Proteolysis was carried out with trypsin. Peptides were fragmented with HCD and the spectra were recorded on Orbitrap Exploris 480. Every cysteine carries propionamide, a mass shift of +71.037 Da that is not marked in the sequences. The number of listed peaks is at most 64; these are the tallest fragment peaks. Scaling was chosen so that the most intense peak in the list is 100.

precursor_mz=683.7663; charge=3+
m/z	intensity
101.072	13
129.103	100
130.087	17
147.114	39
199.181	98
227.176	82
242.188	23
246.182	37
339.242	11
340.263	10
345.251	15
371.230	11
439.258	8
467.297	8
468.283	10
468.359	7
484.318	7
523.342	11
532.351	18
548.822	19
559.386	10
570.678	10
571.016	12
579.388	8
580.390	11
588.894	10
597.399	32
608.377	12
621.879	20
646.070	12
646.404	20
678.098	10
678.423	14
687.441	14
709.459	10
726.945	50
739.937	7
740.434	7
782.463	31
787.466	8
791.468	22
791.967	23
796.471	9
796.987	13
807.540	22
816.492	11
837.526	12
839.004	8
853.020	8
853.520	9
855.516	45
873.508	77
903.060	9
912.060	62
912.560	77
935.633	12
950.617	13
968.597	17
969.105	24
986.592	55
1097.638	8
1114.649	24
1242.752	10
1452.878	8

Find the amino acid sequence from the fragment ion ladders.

The precursor ion at m/z 683.7663 carries charge 3+, so its neutral mass is 2048.277 Da.

Start at 19.018 (water plus a proton) and follow the y series from the C-terminus:
y1 147.114: +128.096 = K
y2 246.182: +99.068 = V
y3 345.251: +99.069 = V
y5 559.386: +214.135 = perhaps L/I + T (order unknown)
y6 687.441: +128.055 = Q
y7 816.492: +129.051 = E
y8 873.508: +57.016 = G
y9 986.592: +113.084 = L/I
y10 1114.649: +128.057 = Q
y11 1242.752: +128.103 = K
y13 1452.878: +210.126 = perhaps L/I + P (order unknown)
From the end of the y ladder to the whole peptide (MH+): 596.41 = an open gap

b ladder, read from the N-terminal end, beginning with a proton (1.007):
b2 227.176: +226.169 = maybe L/I + L/I
b3 340.263: +113.087 = L/I
b4 468.359: +128.096 = K
b5 597.399: +129.040 = E
b7 807.540: +210.141 = perhaps L/I + P (order unknown)
b8 935.633: +128.093 = K

That gives <226.169>LKE<210.141>KQLGEQ<214.135>VVK; these steps do not settle the rest. Read L as L or I.

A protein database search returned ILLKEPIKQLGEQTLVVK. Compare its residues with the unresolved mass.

IL accounts for the 226.169 gap (calc. 226.168).
PI accounts for the 210.141 gap (calc. 210.137).
TL accounts for the 214.135 gap (calc. 214.132).
Peptide mass: 2048.261 Da (calculated).

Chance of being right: 99%
Annotated peaks: 101.072 (imm. Q) | 129.103 (y1-H2O) | 130.087 (y1-NH3) | 147.114 (y1) | 199.181 (a2) | 227.176 (b2) | 242.188 (int LK) | 246.182 (y2) | 339.242 (int PIK) | 340.263 (b3) | 345.251 (y3) | 371.230 (int LKE) | 467.297 (int PIKQ) | 468.283 (int LKEP) | 468.359 (b4) | 484.318 (int LLKE) | 523.342 (b9-H2O²⁺) | 532.351 (b9²⁺) | 548.822 (y10-H2O²⁺) | 559.386 (y5) | 570.678 (y15³⁺) | 571.016 (y15³⁺+i) | 579.388 (b5-H2O) | 588.894 (b10²⁺) | 597.399 (b5) | 608.377 (y16³⁺) | 621.879 (y11²⁺) | 646.070 (y17³⁺) | 646.404 (y17³⁺+i) | 678.098 (parent-NH3³⁺) | 678.423 (y12²⁺) | 687.441 (y6) | 726.945 (y13²⁺) | 782.463 (y14-H2O²⁺) | 787.466 (b14-H2O²⁺) | 791.468 (y14²⁺) | 791.967 (y14²⁺+i) | 796.471 (b14²⁺) | 807.540 (b7) | 816.492 (y7) | 853.020 (b15²⁺) | 853.520 (b15²⁺+i) | 855.516 (y15²⁺) | 873.508 (y8) | 903.060 (y16-H2O²⁺) | 912.060 (y16²⁺) | 912.560 (y16²⁺+i) | 935.633 (b8) | 968.597 (y17²⁺) | 969.105 (y17²⁺+i) | 986.592 (y9) | 1097.638 (y10-NH3) | 1114.649 (y10) | 1242.752 (y11) | 1452.878 (y13)